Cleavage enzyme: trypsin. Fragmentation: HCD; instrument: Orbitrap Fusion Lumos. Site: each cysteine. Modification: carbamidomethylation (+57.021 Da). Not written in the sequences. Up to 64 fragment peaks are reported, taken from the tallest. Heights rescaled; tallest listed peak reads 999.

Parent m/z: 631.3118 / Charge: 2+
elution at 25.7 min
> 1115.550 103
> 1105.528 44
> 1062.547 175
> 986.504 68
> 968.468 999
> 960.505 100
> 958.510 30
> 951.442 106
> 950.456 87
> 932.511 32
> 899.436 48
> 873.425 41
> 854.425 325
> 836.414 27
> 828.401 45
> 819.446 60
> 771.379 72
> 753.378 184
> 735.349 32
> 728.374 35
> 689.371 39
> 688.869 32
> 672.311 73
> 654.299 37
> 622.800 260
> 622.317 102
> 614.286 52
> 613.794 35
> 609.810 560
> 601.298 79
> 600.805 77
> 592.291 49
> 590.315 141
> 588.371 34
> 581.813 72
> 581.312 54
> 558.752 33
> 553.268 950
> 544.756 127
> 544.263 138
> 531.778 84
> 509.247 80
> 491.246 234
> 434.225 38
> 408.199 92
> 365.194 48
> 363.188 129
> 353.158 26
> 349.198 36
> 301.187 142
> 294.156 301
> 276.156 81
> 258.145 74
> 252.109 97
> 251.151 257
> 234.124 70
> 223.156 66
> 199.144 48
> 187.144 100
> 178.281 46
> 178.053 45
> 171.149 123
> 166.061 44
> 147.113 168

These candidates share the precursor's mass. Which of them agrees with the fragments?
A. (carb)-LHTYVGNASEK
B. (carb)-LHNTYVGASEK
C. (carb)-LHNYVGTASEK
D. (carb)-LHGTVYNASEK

Selected: B, (carb)-LHNTYVGASEK.

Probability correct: 0.85
Peak labels:
| m/z | ion |
|---|---|
| 968.468 | y9 |
| 553.268 | y10²⁺ |
| 854.425 | y8 |
| 294.156 | b2 |
| 622.800 | parent-NH3²⁺ |
| 491.246 | y5 |
| 753.378 | y7 |
| 147.113 | y1 |
| 590.315 | y6 |
| 544.263 | y10-H2O²⁺ |
| 363.188 | y3 |
| 544.756 | y10-NH3²⁺ |
| 951.442 | y9-NH3 |
| 252.109 | int(HN) |
| 408.199 | b3 |
| 950.456 | y9-H2O |
| 276.156 | y2 |
| 509.247 | b4 |
| 258.145 | y2-H2O |
| 672.311 | b5 |
| 771.379 | b6 |
| 899.436 | b8 |
| 828.401 | b7 |
| 1105.528 | y10 |
| 434.225 | y4 |
| 654.299 | b5-H2O |
| 836.414 | y8-H2O |
| 353.158 | int(HNT) |